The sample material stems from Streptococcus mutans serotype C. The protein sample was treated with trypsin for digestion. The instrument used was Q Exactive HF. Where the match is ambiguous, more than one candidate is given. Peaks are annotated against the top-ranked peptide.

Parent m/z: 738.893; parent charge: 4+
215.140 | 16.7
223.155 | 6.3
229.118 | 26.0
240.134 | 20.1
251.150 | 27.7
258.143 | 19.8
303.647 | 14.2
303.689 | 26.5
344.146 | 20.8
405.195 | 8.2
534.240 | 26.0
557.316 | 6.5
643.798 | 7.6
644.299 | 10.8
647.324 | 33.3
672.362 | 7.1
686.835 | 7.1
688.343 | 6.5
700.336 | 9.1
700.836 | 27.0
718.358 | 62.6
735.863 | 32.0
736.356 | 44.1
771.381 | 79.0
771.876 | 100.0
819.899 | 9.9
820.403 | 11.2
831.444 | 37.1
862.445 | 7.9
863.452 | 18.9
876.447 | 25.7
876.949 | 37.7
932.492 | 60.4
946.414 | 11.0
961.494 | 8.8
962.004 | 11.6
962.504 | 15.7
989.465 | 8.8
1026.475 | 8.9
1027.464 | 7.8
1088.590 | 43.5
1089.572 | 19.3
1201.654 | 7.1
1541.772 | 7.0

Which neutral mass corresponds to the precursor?
2951.543 Da, the result of (m/z minus 1.00728) times 4.

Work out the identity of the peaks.
mz,ion
405.195,y3
534.240,y4
647.324,y5
718.358,y6
831.444,y7
932.492,y8
1088.590,y10
1201.654,y11
251.150,b2
1026.475,b8
643.798,b10 2+
700.336,b11 2+
735.863,b12 2+
1541.772,b13
771.381,b13 2+
819.899,b14 2+
876.447,b15 2+
961.494,b17 2+
258.143,y2-H2O
223.155,a2
215.140,internal TL
240.134,internal AAP
644.299,b10 2+ 13C
820.403,b14 2+ 13C
876.949,b15 2+ 13C
962.004,b17 2+ 13C
962.504,b17 2+ 13C2

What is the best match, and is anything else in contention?
HLEFFNTHPYIAAPILGVTLALEEEK
Probability correct: 99%

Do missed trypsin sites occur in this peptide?
None.

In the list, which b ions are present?
b2, b8, b10, b11, b12, b13, b14, b15 and b17.

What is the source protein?
PTS mannose/fructose/sorbose transporter family subunit IID (IGS65_009085, A0AAX1K2R3), residues 61 to 86.

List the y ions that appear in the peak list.
y3, y4, y5, y6, y7, y8, y10 and y11.